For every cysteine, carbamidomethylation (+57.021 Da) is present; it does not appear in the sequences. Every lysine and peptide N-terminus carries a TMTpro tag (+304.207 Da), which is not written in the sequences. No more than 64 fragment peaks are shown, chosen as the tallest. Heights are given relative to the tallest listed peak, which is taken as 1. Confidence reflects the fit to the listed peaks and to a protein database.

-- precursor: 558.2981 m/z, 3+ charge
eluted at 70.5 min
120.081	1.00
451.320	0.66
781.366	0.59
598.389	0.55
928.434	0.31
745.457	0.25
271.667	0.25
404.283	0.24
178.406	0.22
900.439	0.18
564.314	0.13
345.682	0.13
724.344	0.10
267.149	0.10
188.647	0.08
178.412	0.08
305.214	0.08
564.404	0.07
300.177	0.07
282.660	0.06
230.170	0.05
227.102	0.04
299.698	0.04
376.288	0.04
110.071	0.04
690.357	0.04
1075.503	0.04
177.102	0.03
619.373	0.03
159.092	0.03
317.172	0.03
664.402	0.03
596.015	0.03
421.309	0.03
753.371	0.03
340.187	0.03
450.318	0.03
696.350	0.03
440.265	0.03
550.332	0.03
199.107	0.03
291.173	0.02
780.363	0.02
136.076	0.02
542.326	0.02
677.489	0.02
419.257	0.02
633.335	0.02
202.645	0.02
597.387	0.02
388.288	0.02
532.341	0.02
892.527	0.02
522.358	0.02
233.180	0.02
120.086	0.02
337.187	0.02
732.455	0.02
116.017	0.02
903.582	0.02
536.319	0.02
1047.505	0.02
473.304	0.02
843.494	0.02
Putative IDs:
1. VCCGFFFK	almost certain, 99%
Modifications: only the fixed ones
Chemical formula: C66[13C]14H119N13[15N]4O17S2
Calculated mass: 1671.8762 Da
Error: -2.2 ppm
Protein match: Calmodulin-regulated spectrin-associated protein 2 (CAMSAP2, Q08AD1)
Protein's organism: Homo sapiens
Residues whose order the peaks leave open: none
Peak labels:
ion	m/z
imm(F)	120.08
y2++	299.70
intact tag	305.21
a1	376.29
b1	404.28
y1	451.32
a2	536.32
b2	564.31
y2	598.39
a3	696.35
b3	724.34
y3	745.46
a4	753.37
b4	781.37
y4	892.53
a5	900.44
b5	928.43
a6	1047.51
b6	1075.50

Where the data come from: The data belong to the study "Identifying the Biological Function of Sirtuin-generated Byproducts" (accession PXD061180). The sample analysed here came from Homo sapiens. The sample: strain: HCT116; material: cell lysate; extract: soluble fraction after 48-58 °C heat gradient; multiplexed treatments: water control, O-acetyl-ADP-ribose, ADP-ribose, nicotinamide, NAD, AMP (1 mM each). The digestion used trypsin. Instrument used: Orbitrap Fusion Lumos. Fragmentation used: HCD.